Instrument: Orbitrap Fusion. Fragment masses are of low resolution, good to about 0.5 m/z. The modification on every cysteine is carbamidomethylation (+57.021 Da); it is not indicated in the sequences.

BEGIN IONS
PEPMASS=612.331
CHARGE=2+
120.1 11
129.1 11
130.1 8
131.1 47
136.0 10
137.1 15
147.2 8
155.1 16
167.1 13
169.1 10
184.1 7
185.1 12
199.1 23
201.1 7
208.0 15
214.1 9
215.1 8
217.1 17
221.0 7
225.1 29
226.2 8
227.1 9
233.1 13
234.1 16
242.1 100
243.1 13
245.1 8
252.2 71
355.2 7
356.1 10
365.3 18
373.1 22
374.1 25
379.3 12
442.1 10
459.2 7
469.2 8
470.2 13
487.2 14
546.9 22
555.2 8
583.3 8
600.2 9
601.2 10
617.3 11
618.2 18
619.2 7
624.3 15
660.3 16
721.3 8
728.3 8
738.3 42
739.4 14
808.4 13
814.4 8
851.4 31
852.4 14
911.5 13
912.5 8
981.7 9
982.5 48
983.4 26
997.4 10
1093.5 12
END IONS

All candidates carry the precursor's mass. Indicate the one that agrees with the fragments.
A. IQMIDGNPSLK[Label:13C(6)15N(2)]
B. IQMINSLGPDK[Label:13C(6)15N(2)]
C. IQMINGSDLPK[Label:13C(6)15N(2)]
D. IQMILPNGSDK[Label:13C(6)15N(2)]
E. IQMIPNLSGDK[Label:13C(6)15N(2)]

Result: C, IQMINGSDLPK[Label:13C(6)15N(2)]. b and y ions matched: 8 for A, 8 for B, 10 for C, 6 for D and 7 for E.

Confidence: 99%
Annotated peaks: b2 at 242.1 | y2 at 252.2 | y9 at 982.5 | y7 at 738.3 | y8 at 851.4 | b2-NH3 at 225.1 | y9 iso1 at 983.4 | b3 at 373.1 | y3 at 365.3 | y1 at 155.1 | y2-H2O at 234.1 | y6 at 624.3 | y1-H2O at 137.1 | y8 iso1 at 852.4 | y7 iso1 at 739.4 | y10-NH3 at 1093.5 | b3-NH3 at 356.1 | a2 at 214.1 | b5 at 600.2 | y7-NH3 at 721.3 | b4-NH3 at 469.2 | b5-NH3 at 583.3 | b3-H2O at 355.2